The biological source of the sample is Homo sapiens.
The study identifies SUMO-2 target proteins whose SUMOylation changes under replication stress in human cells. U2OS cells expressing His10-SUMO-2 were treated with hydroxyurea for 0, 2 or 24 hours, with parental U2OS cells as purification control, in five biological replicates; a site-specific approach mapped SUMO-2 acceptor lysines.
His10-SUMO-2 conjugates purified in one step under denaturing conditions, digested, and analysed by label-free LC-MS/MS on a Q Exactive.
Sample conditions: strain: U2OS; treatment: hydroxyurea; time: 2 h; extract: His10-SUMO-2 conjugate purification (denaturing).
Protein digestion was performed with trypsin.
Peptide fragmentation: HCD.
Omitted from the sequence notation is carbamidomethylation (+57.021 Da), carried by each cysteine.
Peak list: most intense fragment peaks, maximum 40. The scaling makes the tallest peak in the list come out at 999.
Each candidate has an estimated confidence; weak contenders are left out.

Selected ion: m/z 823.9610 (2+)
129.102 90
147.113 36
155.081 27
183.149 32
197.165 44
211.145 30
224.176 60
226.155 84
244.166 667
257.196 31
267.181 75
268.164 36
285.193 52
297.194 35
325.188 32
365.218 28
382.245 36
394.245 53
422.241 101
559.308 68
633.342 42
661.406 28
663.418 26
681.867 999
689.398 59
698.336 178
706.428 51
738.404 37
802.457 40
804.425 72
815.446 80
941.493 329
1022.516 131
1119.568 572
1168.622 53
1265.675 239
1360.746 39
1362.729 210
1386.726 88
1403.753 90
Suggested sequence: (carb)-KLPPGGIPGIDLSDPK
Match confidence: 70%
Other possibilities: (carb)-KLPPGGLPGIDLSDPK, probability 30%
Leucine and isoleucine cannot be told apart here.
Marked peaks (top candidate):
ion	m/z
y1	147.113
y2	244.166
y5	559.308
y9	941.493
y12	1168.622
y13	1265.675
y13(2+)	633.342
y14	1362.729
y14(2+)	681.867
y15(2+)	738.404
b2	285.193
b3	382.245
b7	706.428
b14	1403.753
y1-H2O	129.102
y2-H2O	226.155
b2-H2O	267.181
b2-NH3	268.164
b3-NH3	365.218
b7-NH3	689.398
b9-NH3(2+)	422.241
b14-NH3	1386.726
a2	257.196
p-NH3(2+)	815.446
internal-PG	155.081
internal-LP-CO	183.149
internal-LP	211.145
internal-PGGI	325.188